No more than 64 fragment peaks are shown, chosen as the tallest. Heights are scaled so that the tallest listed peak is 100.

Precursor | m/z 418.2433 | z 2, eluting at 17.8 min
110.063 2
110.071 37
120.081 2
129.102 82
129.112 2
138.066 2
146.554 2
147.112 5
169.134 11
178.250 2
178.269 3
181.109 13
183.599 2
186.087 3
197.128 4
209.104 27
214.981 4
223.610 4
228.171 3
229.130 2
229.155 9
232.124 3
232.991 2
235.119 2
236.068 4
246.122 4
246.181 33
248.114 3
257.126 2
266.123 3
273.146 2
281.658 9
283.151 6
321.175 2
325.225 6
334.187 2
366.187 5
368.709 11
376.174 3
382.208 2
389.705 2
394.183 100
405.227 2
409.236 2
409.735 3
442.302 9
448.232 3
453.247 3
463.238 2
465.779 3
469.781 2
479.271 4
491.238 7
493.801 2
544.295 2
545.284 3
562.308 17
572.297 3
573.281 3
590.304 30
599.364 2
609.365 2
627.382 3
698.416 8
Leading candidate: HAGQPVKV
Assignment confidence: confident
Modifications: none; Formula: C37H62N12O10; Calculated mass: 834.4712 Da; Explained intensity: 65%; Source protein: 116 kDa U5 small nuclear ribonucleoprotein component (EFTUD2, Q15029); Location: 502-509; Taxon: Homo sapiens
Annotated peaks:
immonium H 110.071
int PV-CO 169.134
a2 181.109
int GQ 186.087
int PV 197.128
b2 209.104
y2-H2O 228.171
y2-NH3 229.155
b5 2+ 246.122
y2 246.181
b3-H2O 248.114
int AGQ 257.126
b3 266.123
int PVK 325.225
a4 366.187
b4-H2O 376.174
int GQPV 382.208
b4 394.183
precursor-H2O 2+ 409.236
y4 442.302
a5 463.238
b5 491.238
a6 562.308
b6-H2O 572.297
b6-NH3 573.281
b6 590.304
y6 627.382
y7 698.416

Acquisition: The sample material stems from Homo sapiens. Recorded for this sample: clinical group: acute myeloid leukemia; extract: HLA-bound peptides (immunoprecipitation). Protease treatment was omitted before the peptides were measured. Fragmentation = HCD.